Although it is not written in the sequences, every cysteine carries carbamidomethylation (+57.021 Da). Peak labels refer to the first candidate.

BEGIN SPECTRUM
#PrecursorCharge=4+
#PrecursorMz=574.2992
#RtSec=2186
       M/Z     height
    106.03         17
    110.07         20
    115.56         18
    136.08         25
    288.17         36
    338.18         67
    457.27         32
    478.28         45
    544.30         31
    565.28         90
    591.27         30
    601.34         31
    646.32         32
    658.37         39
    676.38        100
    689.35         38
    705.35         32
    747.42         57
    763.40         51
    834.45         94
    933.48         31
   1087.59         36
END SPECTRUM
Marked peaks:
mz,ion
478.28,y4
288.17,y5^2
763.40,y7
834.45,y8
1087.59,y11
544.30,y11^2
646.32,y13^2
338.18,b3
676.38,b7
747.42,b8
601.34,b6-18
658.37,b7-18
110.07,imm(H)
Candidate sequences:
1) VHTPALGAAGGAM[Oxidation]GPGVASTPPPHK: fairly confident, 90%
PTMs: oxidation on M13
Monoisotopic mass: 2293.1637 Da
Cleavages seen: 9 of 24
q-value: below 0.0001
Protein: LsmAD domain-containing protein (TGME49_231440, S8F652)
Residues: 433-457
Organism: Toxoplasma gondii
Precursor neutral mass: 2293.168 Da
Residues whose order the peaks leave open: V1-T3, P4-G7, A9-A12, M13-G14, P15-V17, S19-T20, P22-K25

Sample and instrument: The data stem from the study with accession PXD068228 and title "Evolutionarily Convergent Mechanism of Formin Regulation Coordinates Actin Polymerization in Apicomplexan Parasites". Organism of origin: Toxoplasma gondii ME49. Conditions of this sample: strain: ME49; extract: in-gel tryptic digest. The digest was prepared with trypsin. Spectrometer: Orbitrap Eclipse.